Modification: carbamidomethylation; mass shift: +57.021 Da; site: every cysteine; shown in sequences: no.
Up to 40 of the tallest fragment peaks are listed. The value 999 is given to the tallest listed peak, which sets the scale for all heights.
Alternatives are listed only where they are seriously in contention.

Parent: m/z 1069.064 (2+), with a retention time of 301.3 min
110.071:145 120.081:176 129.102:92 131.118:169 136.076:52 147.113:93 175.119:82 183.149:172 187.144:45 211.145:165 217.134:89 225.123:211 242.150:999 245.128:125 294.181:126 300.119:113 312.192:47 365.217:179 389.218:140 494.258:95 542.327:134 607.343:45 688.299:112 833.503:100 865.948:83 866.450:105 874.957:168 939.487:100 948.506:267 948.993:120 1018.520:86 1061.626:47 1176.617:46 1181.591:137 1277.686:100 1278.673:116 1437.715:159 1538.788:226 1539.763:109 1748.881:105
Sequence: LQFPLTCTDIDLLLEAFK (confidence 99%)
Modified residues: only the fixed ones | Calculated mass: 2136.1177 Da | Cleavages seen: 12 of 17 | Protein match: Serine/threonine-protein phosphatase with EF-hands 1 (PPEF1, O14829) | Residues: 112-129 | Organism: Homo sapiens | Measured neutral mass: 2136.113 Da
Peak assignments: 120.081 [immonium F] | 129.102 [y1-H2O] | 147.113 [y1] | 183.149 [internal PL-CO] | 211.145 [internal PL] | 217.134 [internal FP-CO] | 225.123 [b2-NH3] | 242.150 [b2] | 245.128 [internal FP] | 294.181 [y2] | 312.192 [internal PLT] | 365.217 [y3] | 389.218 [b3] | 494.258 [y4] | 607.343 [y5] | 688.299 [internal PLTCTD] | 833.503 [y7] | 865.948 [y15-H2O++] | 866.450 [y15-NH3++] | 874.957 [y15++] | 939.487 [y16-H2O++] | 948.506 [y16++] | 1061.626 [y9] | 1277.686 [y11] | 1437.715 [y12] | 1538.788 [y13] | 1748.881 [y15]

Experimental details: The origin of the sample is Homo sapiens. Sample conditions: material: ejaculated spermatozoa. Peptides were produced with trypsin as the protease. MS/MS fragmentation: HCD.